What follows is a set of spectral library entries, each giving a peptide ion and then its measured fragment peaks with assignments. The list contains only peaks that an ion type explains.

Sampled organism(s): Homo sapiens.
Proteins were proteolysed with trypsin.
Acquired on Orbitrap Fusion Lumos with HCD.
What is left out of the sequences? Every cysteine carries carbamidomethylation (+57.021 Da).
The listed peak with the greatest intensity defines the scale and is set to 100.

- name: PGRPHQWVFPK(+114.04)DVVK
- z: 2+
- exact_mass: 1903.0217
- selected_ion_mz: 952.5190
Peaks
1) 246.179   13 = y2
2) 311.181   14 = b3
3) 345.250   14 = y3
4) 460.276   16 = y4
5) 554.292   29 = internal PK(+114.04)DV
6) 653.363   25 = internal PK(+114.04)DVV
7) 673.356   11 = b6
8) 780.405   13 = b12 2+
9) 799.467   42 = y6
10) 829.927   31 = b13 2+
11) 879.467   26 = b14 2+
12) 944.005   42 = precursor-NH3 2+
13) 946.539   18 = y7
14) 958.502   42 = b8
15) 1105.566   100 = b9
16) 1559.783   20 = b12
17) 1560.781   24 = b12 isotope
Confidence: 99%

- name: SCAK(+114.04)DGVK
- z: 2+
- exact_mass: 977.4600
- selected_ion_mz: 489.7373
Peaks
1) 129.102   12 = y1-H2O
2) 130.085   9 = y1-NH3
3) 147.112   18 = y1
4) 220.074   13 = a2
5) 246.181   2 = y2
6) 248.069   31 = b2
7) 303.202   22 = y3
8) 319.106   5 = b3
9) 366.204   2 = y6 2+
10) 418.227   16 = y4
11) 429.206   4 = internal AK(+114.04)D
12) 437.711   5 = y7-NH3 2+
13) 446.222   14 = y7 2+
14) 480.733   3 = precursor-H2O 2+
15) 481.228   3 = precursor-NH3 2+
16) 514.264   3 = internal K(+114.04)DGV
17) 561.251   3 = b4
18) 660.367   30 = y5
19) 676.264   3 = b5
20) 713.393   4 = y6-H2O
21) 731.404   100 = y6
22) 832.363   2 = b7
23) 891.431   4 = y7
Confidence: 99%

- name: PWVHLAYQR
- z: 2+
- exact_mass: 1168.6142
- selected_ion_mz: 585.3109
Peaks
1) 110.071   9 = Imm-H
2) 159.091   6 = Imm-W
3) 175.118   13 = y1
4) 237.134   6 = internal VH
5) 251.150   5 = internal HL
6) 256.144   35 = a2
7) 284.139   77 = b2
8) 286.150   5 = y2-NH3
9) 303.175   4 = y2
10) 383.208   21 = b3
11) 394.214   31 = y6 2+
12) 423.210   5 = internal WVH
13) 443.749   12 = y7 2+
14) 466.243   8 = y3
15) 492.271   5 = a4
16) 520.261   4 = b4
17) 528.275   8 = y8-NH3 2+
18) 536.788   18 = y8 2+
19) 537.278   39 = y4
20) 576.801   4 = precursor-NH3 2+
21) 633.350   7 = b5
22) 650.361   54 = y5
23) 787.419   100 = y6
24) 886.488   76 = y7
25) 1072.563   12 = y8
Confidence: 90%